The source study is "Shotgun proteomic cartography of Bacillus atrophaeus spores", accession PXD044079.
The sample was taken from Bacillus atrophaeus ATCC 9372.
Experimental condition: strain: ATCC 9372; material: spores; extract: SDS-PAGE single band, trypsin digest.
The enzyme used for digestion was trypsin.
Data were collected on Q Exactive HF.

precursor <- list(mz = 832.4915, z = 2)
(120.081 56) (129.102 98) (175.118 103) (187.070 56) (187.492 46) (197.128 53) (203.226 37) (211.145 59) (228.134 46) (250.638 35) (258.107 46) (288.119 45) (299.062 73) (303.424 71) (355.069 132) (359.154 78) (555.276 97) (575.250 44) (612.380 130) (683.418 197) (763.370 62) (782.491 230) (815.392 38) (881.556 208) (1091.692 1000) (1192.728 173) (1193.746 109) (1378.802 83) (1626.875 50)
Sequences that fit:
1. LTAGETPIVVAPVAAVR 99%
Modifications: none; Calculated monoisotopic mass: 1662.9669 Da; Error: +1.0 ppm; Intensity explained: 74%; Bonds covered: 8 of 16; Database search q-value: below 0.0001; Neutral mass: 1662.968 Da; Order not shown by the fragments: L1-A3, G4-E5, P7-I8, P12-V16
Explained peaks:
175.118: y1+
187.070: GE internal
197.128: b2-H2O+
211.145: PI internal
258.107: AGE internal
288.119: GET internal
359.154: TAGE internal
555.276: b6-H2O+
612.380: y6+
683.418: y7+
782.491: y8+
881.556: y9+
1091.692: y11+
1192.728: y12+
1378.802: y14+